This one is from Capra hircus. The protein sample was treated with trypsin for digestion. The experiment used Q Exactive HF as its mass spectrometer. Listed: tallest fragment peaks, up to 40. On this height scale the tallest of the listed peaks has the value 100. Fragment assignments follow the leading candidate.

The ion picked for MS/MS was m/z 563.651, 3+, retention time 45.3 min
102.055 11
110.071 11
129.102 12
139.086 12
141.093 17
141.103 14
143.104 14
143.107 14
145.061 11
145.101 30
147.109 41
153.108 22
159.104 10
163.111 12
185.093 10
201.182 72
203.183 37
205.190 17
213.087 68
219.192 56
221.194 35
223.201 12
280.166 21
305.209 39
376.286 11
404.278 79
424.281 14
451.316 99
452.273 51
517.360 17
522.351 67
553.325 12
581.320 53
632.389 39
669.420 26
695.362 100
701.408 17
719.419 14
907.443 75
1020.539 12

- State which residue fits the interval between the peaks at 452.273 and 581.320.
  A difference of 129.047 is observed; it matches glutamate (E), residue mass 129.043.

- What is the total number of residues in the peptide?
  A total of 9 residues.

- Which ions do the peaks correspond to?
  {"451.316": "y1 +K[iTRAQ8plex]", "522.351": "y2 +A", "669.420": "y3 +F", "452.273": "b1 +[iTRAQ8plex]-F", "581.320": "b2 +E", "695.362": "b3 +N", "907.443": "b5 +PD", "424.281": "a1", "553.325": "a2", "102.055": "imm E", "305.209": "tag ion"}

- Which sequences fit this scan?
  1. [iTRAQ8plex]-FENPDLFAK[iTRAQ8plex] (near certain, 99%)

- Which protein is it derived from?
  FH2 domain-containing protein (A0A452DL58), residues 76 to 84.

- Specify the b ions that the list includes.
  b1, b2, b3 and b5.